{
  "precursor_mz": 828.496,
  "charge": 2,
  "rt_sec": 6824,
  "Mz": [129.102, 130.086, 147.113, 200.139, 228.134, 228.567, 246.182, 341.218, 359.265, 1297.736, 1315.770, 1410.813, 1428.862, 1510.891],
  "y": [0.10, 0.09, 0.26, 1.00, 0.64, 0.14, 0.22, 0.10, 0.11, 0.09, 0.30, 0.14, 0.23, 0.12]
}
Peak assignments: y1-H2O = 129.102; y1-NH3 = 130.086; y1 = 147.113; a2 = 200.139; b2 = 228.134; y2 = 246.182; b3 = 341.218; y3 = 359.265; b12 = 1297.736; y12 = 1315.770; b13 = 1410.813; y13 = 1428.862
Candidate sequences:
#1 NILGGTVFREPIIVK, 90%
Chemical formula: C77H130N20O20 | Calculated monoisotopic mass: 1654.9770 Da | Share of listed intensity explained: 93% | Cleavages seen: 5 of 14 | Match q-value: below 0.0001 | Protein: Isocitrate dehydrogenase [NADP] (idh-1, H9G2T4) | Location: 125-139 | Neutral mass: 1654.977 Da

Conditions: Organism of origin: Caenorhabditis elegans. Sample conditions: material: whole animals, neuronal proteins labelled by TurboID; genotype: pan-neuronal pkc-1(A160E) gain of function; pan-neuronal TurboID; time: young adult; extract: streptavidin-enriched proteins, total peptides. Cleaved with trypsin. Data were collected with HCD fragmentation on Q Exactive HF.